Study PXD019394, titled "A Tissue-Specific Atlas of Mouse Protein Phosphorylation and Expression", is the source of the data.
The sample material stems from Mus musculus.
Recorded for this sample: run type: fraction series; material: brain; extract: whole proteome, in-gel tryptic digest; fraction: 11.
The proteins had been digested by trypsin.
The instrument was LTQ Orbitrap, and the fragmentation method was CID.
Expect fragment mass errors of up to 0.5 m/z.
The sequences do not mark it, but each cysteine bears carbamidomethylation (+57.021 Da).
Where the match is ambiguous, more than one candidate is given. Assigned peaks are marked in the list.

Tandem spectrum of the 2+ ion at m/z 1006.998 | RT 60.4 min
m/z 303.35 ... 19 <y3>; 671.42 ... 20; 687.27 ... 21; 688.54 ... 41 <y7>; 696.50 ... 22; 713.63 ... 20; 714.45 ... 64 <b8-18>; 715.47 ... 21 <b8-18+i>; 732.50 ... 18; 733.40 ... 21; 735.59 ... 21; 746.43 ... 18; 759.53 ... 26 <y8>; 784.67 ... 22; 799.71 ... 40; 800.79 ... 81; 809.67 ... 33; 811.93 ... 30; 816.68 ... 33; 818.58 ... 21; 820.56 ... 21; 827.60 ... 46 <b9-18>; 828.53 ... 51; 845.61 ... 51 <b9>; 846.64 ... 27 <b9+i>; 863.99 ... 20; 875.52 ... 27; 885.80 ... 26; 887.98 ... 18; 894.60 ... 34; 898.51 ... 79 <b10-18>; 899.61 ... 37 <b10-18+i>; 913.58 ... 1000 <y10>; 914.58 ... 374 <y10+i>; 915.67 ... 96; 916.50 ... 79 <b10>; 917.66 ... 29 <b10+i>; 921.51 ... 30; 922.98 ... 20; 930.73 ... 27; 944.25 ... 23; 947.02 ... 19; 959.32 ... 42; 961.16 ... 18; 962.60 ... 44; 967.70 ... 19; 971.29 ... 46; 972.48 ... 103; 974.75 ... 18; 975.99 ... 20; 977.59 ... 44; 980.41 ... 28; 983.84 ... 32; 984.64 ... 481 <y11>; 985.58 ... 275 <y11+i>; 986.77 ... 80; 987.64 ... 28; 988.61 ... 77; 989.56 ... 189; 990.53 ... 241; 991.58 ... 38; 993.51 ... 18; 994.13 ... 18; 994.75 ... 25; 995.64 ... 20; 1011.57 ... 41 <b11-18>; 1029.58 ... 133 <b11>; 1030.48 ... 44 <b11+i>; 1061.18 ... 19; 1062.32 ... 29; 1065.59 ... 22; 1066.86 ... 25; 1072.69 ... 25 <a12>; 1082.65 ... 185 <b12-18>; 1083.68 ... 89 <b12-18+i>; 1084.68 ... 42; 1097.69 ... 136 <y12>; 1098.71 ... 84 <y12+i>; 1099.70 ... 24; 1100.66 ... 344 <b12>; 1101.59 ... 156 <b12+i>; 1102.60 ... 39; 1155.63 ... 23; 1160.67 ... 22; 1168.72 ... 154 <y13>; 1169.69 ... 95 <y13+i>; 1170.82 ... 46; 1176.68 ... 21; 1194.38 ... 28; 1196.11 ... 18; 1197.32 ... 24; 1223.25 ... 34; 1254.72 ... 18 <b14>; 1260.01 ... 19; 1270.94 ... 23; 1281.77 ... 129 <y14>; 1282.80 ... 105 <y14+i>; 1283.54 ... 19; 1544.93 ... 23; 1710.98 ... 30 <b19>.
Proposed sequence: GSGDVCGVLALAPGANVGDGAR
Est. probability: 90%
Molecular formula: C82H137N27O30S | Calculated mass: 2011.9745 Da | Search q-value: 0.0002 | Species: Mus musculus | Precursor neutral mass: 2011.981 Da